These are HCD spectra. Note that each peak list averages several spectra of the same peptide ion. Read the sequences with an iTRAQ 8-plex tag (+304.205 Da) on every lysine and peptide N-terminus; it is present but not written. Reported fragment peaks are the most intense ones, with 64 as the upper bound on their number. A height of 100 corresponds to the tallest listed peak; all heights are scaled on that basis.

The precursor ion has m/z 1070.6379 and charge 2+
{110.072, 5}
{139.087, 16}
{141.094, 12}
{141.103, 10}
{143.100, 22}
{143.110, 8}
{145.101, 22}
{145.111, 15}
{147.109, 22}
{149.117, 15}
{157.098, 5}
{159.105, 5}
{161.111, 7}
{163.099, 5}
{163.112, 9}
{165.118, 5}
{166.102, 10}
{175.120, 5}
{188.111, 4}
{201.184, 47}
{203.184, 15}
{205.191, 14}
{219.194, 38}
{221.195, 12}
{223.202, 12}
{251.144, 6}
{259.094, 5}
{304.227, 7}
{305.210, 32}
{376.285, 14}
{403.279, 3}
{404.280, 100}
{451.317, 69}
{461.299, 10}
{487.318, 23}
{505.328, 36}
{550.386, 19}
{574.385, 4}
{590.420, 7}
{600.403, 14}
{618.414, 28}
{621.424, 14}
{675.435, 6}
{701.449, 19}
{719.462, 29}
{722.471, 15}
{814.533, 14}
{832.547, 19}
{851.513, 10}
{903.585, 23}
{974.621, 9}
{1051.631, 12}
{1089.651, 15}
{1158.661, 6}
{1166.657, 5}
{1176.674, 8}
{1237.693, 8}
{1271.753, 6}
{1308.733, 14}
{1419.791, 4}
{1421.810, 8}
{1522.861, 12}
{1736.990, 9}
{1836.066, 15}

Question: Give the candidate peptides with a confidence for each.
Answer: VTITIAADSIETAVK
How sure: high

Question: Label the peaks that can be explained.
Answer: 451.317 y1, 550.386 y2, 621.424 y3, 722.471 y4, 851.513 y5, 1051.631 y7, 1166.657 y8, 1237.693 y9, 1308.733 y10, 1421.810 y11, 1522.861 y12, 1736.990 y14, 404.280 b1, 505.328 b2, 618.414 b3, 719.462 b4, 832.547 b5, 903.585 b6, 974.621 b7, 1089.651 b8, 1176.674 b9, 487.318 b2-H2O, 600.403 b3-H2O, 701.449 b4-H2O, 814.533 b5-H2O, 1158.661 b9-H2O, 1271.753 b10-H2O, 376.285 a1, 590.420 a3, 305.210 intact tag

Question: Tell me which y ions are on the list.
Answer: y1, y2, y3, y4, y5, y7, y8, y9, y10, y11, y12 and y14.